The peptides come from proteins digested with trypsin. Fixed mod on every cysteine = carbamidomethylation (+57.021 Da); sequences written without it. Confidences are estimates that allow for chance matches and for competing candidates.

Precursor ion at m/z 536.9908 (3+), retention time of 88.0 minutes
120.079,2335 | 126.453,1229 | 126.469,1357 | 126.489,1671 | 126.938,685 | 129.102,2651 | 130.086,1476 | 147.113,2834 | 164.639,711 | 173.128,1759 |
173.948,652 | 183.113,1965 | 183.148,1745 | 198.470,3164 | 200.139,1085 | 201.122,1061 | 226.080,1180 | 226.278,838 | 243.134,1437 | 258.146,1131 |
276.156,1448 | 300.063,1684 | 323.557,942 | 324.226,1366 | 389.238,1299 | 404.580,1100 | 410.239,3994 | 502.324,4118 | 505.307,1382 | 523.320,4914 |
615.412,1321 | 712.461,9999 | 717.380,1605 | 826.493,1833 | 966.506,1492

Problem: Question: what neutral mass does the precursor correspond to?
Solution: Neutral mass = 3 × (m/z − 1.00728) = 1607.951 Da.

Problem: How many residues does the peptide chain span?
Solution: 14 residues.

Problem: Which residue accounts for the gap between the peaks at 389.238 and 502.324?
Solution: Between the peaks lies a gap of 113.086, matching leucine or isoleucine (L/I), for which the residue mass is 113.084.

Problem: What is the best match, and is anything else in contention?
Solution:
- QVLSILENPLLLEK | 99%

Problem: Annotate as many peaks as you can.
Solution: y1-18 (129.102) | y1-17 (130.086) | y1 (147.113) | internal LS-28 (173.128) | internal LS-18 (183.113) | a2 (200.139) | internal LS (201.122) | internal LE (243.134) | y2-18 (258.146) | y2 (276.156) | internal PLL (324.226) | y3 (389.238) | b4-18 (410.239) | y4 (502.324) | b5-18 (523.320) | y5 (615.412) | y6 (712.461)

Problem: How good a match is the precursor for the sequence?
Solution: By calculation the m/z is 536.9905, which means an error of +0.5 ppm.

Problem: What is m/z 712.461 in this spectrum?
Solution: At m/z 712.461: y6, corresponding to the last 6 residues (PLLLEK), charge 1+.

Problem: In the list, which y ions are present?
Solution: y1, y2, y3, y4, y5 and y6.

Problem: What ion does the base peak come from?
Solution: m/z: 712.461 | Ion: y6 | Description: the last 6 residues (PLLLEK), charge 1+